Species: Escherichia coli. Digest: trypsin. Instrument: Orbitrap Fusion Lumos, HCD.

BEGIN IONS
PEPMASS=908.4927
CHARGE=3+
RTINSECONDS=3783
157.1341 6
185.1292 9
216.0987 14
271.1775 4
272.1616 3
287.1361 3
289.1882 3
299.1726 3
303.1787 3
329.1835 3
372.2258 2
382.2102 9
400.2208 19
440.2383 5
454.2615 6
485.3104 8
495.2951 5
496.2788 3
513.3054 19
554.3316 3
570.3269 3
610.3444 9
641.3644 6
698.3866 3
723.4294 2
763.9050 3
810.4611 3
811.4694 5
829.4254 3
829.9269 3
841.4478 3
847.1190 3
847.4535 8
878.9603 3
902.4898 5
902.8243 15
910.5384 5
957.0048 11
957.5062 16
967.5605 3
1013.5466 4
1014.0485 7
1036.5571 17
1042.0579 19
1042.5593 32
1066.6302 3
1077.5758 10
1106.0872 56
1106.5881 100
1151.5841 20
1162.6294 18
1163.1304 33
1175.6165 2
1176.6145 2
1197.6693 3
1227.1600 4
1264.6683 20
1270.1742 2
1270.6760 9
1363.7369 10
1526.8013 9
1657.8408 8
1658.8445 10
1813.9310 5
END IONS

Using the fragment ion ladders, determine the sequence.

The precursor is at m/z 908.4927, its charge is 3+, and its neutral mass is 2722.456 Da.

y series (read from the C-terminus; start 19.018, water plus a proton):
y2 303.1787: +284.1609 = possibly Q + R
y3 440.2383: +137.0596 = H
y5 610.3444: +170.1061 = possibly A + V, or G + L/I
y6 723.4294: +113.0850 = L/I
y7 810.4611: +87.0317 = S
y9 1036.5571: +226.0960 = possibly E + P
y10 1151.5841: +115.0270 = D
y11 1264.6683: +113.0842 = L/I
y12 1363.7369: +99.0686 = V
y13 1526.8013: +163.0644 = Y
y14 1657.8408: +131.0395 = M
y(n) 1813.9310: +156.0902 = possibly R, or G + V
Delta (MH+ - last y): 909.53 = an unresolved gap

b series, reading in from the N-terminus, initial value a proton (1.007):
b2 185.1292: +184.1219 = possibly A + L/I
b3 272.1616: +87.0324 = S
b4 400.2208: +128.0592 = Q
b5 513.3054: +113.0846 = L/I
b6 570.3269: +57.0215 = G
b7 641.3644: +71.0375 = A
b8 698.3866: +57.0222 = G
b9 811.4694: +113.0828 = L/I
b10 910.5384: +99.0690 = V
b11 967.5605: +57.0221 = G
b12 1066.6302: +99.0697 = V
b13 1197.6693: +131.0391 = M

Sequence with mass gaps: <184.1219>SQLGAGLVGVMYVLD<226.0960>SL<170.1061>H<284.1609>. Read L as L or I.

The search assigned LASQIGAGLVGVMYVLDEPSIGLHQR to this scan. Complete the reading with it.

184.1219 = LA (calculated 184.121)
226.0960 = EP (calculated 226.095)
170.1061 = GL (calculated 170.106)
284.1609 = QR (calculated 284.160)
Peptide mass: 2722.448 Da (calculated).

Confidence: very strong
Fragment ions:
y2: 303.1787
y3: 440.2383
y5: 610.3444
y6: 723.4294
y7: 810.4611
y8++: 454.2615
y9: 1036.5571
y10: 1151.5841
y11: 1264.6683
y12: 1363.7369
y13: 1526.8013
y13++: 763.9050
y14: 1657.8408
y14++: 829.4254
y15++: 878.9603
y16: 1813.9310
y17++: 957.0048
y18++: 1013.5466
y19++: 1042.0579
y20++: 1077.5758
y21++: 1106.0872
y22++: 1162.6294
y24++: 1270.1742
y24+++: 847.1190
b2: 185.1292
b3: 272.1616
b4: 400.2208
b5: 513.3054
b6: 570.3269
b7: 641.3644
b8: 698.3866
b9: 811.4694
b10: 910.5384
b11: 967.5605
b12: 1066.6302
b13: 1197.6693
b4-H2O: 382.2102
b5-H2O: 495.2951
b5-NH3: 496.2788
a2: 157.1341
a4: 372.2258
a5: 485.3104
precursor-H2O+++: 902.4898
precursor-NH3+++: 902.8243
internal SQ: 216.0987
internal ASQ: 287.1361
internal QIG: 299.1726
internal SQI: 329.1835
y14++ M+1: 829.9269
y24+++ M+1: 847.4535
y17++ M+1: 957.5062
y18++ M+1: 1014.0485
y19++ M+1: 1042.5593
y21++ M+1: 1106.5881
y22++ M+1: 1163.1304
y14 M+1: 1658.8445